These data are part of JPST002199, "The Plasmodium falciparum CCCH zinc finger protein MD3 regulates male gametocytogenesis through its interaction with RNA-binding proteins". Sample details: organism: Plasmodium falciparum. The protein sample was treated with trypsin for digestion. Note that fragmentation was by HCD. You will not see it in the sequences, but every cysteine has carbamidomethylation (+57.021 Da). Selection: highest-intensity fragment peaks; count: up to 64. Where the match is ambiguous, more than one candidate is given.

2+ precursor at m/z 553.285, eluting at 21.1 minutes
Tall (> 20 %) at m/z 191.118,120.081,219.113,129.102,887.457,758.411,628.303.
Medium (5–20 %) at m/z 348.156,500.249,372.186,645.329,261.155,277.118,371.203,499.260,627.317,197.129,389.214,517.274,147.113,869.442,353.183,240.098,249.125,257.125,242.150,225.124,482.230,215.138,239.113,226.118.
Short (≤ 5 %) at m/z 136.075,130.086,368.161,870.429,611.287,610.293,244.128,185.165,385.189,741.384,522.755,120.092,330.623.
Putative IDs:
- AFELQQQNK (firm, 99%)
Mods: none
Calculated monoisotopic mass: 1104.5564 Da
Matched intensity: 85%
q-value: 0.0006
Observed mass: 1104.555 Da
What each peak is:
- 191.118: a2
- 120.081: imm. F
- 219.113: b2
- 129.102: y1-H2O
- 887.457: y7
- 758.411: y6
- 628.303: y5-NH3
- 348.156: b3
- 500.249: y4-NH3
- 372.186: y3-NH3
- 645.329: y5
- 261.155: y2
- 277.118: int(FE)
- 371.203: y3-H2O
- 499.260: y4-H2O
- 389.214: y3
- 517.274: y4
- 147.113: y1
- 869.442: y7-H2O
- 249.125: int(FE-CO)
- 257.125: int(QQ)
- 242.150: int(LQ)
- 130.086: y1-NH3
- 870.429: y7-NH3
- 244.128: y2-NH3
- 741.384: y6-NH3